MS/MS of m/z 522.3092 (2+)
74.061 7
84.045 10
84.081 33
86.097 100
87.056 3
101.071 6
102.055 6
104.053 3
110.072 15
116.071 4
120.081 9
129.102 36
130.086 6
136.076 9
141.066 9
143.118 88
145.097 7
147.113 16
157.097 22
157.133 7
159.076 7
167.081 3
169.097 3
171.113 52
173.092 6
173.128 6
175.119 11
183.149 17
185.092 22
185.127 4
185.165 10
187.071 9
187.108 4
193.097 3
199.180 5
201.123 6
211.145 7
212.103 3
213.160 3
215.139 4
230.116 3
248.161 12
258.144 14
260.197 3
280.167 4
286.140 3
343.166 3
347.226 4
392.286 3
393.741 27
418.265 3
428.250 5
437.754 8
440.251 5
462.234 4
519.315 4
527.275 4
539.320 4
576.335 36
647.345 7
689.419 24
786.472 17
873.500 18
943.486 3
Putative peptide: AVSPLGTAVTK (prob. 0.99)
Monoisotopic mass: 1042.6023 Da; Cleavages seen: 9 of 10; Source protein: Titin (LOC103518851, A0A3Q0JD23); Position in protein: 6067-6077; Taxon: Diaphorina citri; Order not shown by the fragments: A1-V2
Explained peaks: immonium L/I = 86.097, a2 = 143.118, b2 = 171.113, y1-H2O = 129.102, y6 = 576.335, immonium K-NH3 = 84.081, y8++ = 393.741, y7 = 689.419, int(SP-CO) = 157.097, int(SP) = 185.092, y9 = 873.500, y8 = 786.472, int(PL-CO) = 183.149, y1 = 147.113, b3 = 258.144, y2 = 248.161, int(GT-H2O) = 141.066, int(TA-CO) = 145.097, int(PL) = 211.145, int(GT) = 159.076, immonium T = 74.061, int(TA) = 173.092, y1-NH3 = 130.086, int(VT-CO) = 173.128, int(VT) = 201.123, y9-H2O++ = 428.250, int(PLGTA) = 440.251, y3 = 347.226, y5 = 519.315, int(PLGTAV) = 539.320, int(VS) = 187.108, int(SP-H2O) = 167.081, int(VS-H2O) = 169.097, y4 = 418.265

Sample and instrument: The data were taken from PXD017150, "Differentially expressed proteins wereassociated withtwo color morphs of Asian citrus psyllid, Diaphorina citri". Sampled organism(s): Diaphorina citri. The protease here was trypsin. The instrument was Q Exactive.